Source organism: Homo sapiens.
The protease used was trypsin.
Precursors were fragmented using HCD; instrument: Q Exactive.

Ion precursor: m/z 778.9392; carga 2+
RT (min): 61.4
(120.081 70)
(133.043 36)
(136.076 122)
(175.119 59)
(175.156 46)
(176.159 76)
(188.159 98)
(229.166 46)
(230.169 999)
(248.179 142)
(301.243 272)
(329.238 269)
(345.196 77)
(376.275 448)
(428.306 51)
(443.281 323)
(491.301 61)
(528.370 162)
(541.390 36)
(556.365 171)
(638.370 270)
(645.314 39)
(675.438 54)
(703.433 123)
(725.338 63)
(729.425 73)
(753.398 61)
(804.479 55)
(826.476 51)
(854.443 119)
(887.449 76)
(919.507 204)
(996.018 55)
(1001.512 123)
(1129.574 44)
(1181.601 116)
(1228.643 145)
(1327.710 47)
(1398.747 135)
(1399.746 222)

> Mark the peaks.
y1: 376.275
y2: 491.301
y3: 638.370
y4: 753.398
y5: 854.443
y6: 1001.512
y8: 1228.643
b1: 329.238
b2: 443.281
b3: 556.365
b4: 703.433
b5: 804.479
b6: 919.507
b8: 1181.601
a1: 301.243
a3: 528.370
a4: 675.438
immonium F: 120.081
tag ion: 230.169

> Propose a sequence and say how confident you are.
(tmt)-VNLFTDFDK(tmt)
Reliability: firm, 99%

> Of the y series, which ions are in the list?
y1, y2, y3, y4, y5, y6 and y8.

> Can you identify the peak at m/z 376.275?
Ion y1 is the peak at m/z 376.275: the last residue (K), charge 1+.